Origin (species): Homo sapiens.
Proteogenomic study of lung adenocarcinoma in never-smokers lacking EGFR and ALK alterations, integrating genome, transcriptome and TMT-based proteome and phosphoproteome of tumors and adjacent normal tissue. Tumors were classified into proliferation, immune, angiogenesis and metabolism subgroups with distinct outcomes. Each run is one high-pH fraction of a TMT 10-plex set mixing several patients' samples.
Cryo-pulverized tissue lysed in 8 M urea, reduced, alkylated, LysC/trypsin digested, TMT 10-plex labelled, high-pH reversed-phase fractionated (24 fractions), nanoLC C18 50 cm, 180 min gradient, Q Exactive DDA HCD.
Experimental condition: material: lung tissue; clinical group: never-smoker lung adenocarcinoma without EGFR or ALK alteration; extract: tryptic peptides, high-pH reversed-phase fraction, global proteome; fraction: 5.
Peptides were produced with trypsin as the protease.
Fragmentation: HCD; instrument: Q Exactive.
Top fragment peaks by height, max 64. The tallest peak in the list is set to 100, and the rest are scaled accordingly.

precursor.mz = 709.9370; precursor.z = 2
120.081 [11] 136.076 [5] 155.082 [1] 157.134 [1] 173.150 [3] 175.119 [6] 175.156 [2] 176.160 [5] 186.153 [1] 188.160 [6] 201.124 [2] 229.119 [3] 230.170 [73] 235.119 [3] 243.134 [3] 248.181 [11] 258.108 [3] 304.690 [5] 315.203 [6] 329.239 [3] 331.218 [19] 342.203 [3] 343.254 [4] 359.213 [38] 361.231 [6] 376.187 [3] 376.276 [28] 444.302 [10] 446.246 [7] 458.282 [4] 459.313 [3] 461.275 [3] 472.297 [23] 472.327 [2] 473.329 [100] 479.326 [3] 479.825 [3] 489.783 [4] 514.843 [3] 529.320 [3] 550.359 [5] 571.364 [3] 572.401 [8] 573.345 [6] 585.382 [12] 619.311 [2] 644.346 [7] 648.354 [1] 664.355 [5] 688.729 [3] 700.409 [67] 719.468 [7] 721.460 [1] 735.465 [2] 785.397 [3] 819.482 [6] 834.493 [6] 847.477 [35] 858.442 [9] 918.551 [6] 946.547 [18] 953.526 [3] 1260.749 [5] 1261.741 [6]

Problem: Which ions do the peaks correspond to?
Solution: 376.28 [y1 +K[TMT6plex]], 473.33 [y2 +P], 572.40 [y3 +V], 719.47 [y4 +F], 834.49 [y5 +D], 359.21 [b1 +[TMT6plex]-E], 472.30 [b2 +L], 585.38 [b3 +L], 700.41 [b4 +D], 847.48 [b5 +F], 946.55 [b6 +V], 331.22 [a1], 444.30 [a2], 819.48 [a5], 918.55 [a6], 201.12 [int. LD-CO], 229.12 [int. LD], 342.20 [int. LLD], 376.19 [int. LDF], 120.08 [F immonium], 230.17 [intact tag]

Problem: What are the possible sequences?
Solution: [TMT6plex]-ELLDFVPK[TMT6plex]
Match confidence: firm
Lower-ranked matches: -

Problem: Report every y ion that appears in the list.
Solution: y1, y2, y3, y4 and y5.

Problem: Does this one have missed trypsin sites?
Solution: The peptide contains none.